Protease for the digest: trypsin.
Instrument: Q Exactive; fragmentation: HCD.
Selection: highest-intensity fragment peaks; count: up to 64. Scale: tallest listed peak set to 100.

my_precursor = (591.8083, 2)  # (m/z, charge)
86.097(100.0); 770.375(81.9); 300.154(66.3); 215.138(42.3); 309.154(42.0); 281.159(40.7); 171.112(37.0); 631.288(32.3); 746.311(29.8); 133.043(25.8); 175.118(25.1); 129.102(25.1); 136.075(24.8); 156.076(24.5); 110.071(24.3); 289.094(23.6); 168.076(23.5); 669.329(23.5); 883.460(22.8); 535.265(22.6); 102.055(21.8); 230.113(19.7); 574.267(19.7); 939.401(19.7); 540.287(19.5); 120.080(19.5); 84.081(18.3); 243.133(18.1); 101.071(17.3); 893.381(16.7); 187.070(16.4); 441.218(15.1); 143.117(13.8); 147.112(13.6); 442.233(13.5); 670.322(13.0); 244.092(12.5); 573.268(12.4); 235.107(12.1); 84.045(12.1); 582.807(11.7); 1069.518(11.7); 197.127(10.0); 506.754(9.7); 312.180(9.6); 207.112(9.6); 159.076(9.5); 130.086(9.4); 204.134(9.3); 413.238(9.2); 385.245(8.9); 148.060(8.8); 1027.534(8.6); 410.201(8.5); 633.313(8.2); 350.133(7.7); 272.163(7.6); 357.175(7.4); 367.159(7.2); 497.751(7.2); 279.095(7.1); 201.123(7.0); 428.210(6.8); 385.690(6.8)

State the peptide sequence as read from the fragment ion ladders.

Precursor: m/z 591.8083; charge: 2+; neutral mass: 1181.602 Da.

y ladder, read from the C-terminal end, beginning with water plus a proton (19.018):
y1 156.076: +137.058 = H
y3 441.218: +285.142 = a gap consistent with E + R, or V + W
y4 540.287: +99.069 = V
y5 669.329: +129.042 = E
y6 770.375: +101.046 = T
y7 883.460: +113.085 = L/I
y9 1069.518: +186.058 = a gap consistent with A + D, or E + G
From the last y ion up to MH+: 113.09 = L/I

b series read N-terminus first; origin at a proton (1.007):
b2 171.112: +170.105 = a gap consistent with A + V, or G + L/I
b3 300.154: +129.042 = E
b4 413.238: +113.084 = L/I
b? 1027.534: +614.296 = residues left unassigned
Whole peptide (MH+, less water) minus the last b ion: 137.06 = H

The complement of y 1069.518 lies 57.01 from b 171.112: G

Partial sequence: LGELTEV<gap 285.142>H. I and L are not distinguished.

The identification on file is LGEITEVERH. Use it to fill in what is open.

ER accounts for the 285.142 gap (calc. 285.144).
Total: 1181.604 Da calculated, 1181.602 Da from the precursor.

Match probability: 99%
Fragment matches: immonium E-18 (84.045), immonium L/I (86.097), immonium E (102.055), immonium H (110.071), a2 (143.117), y1 (156.076), internal GE-28 (159.076), b2 (171.112), internal GE (187.070), internal IT-18 (197.127), internal IT (215.138), internal EI (243.133), a3 (272.163), b3 (300.154), a4 (385.245), y6^2 (385.690), b4 (413.238), y3 (441.218), y7^2 (442.233), y8-18^2 (497.751), y8^2 (506.754), y9^2 (535.265), y4 (540.287), p-18^2 (582.807), y5 (669.329), y6 (770.375), y7 (883.460), b9 (1027.534), y9 (1069.518)